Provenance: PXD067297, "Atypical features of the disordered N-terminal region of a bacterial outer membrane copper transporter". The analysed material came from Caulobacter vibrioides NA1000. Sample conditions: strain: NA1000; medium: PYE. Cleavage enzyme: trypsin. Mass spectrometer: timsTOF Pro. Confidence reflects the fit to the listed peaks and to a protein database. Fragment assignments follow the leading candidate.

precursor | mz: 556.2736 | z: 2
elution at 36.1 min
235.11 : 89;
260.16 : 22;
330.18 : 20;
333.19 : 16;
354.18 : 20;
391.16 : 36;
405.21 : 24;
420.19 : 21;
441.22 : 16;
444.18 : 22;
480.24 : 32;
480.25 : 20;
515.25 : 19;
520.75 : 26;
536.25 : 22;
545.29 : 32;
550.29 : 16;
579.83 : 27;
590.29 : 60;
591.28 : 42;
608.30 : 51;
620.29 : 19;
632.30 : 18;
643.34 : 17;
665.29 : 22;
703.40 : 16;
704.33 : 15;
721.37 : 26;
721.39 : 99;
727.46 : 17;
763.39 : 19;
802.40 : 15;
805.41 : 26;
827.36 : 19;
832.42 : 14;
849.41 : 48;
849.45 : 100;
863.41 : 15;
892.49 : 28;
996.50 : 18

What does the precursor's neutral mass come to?
It comes to 1110.533 Da, via (m/z − 1.00728) × 2.

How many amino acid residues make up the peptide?
Peptide length = 9 residues.

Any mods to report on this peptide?
No.

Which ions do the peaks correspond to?
480.25 [y4], 608.30 [y5], 721.39 [y6], 849.45 [y7], 996.50 [y8], 391.16 [b3], 632.30 [b5], 405.21 [y3-H2O], 590.29 [y5-H2O], 591.28 [y5-NH3], 832.42 [y7-NH3], 235.11 [a2]

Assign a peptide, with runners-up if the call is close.
DFQLQGFEK
P(correct): 99%
Alternatives: none

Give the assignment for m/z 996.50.
The peak at m/z 996.50 is y8: the last 8 residues (FQLQGFEK), charge 1+.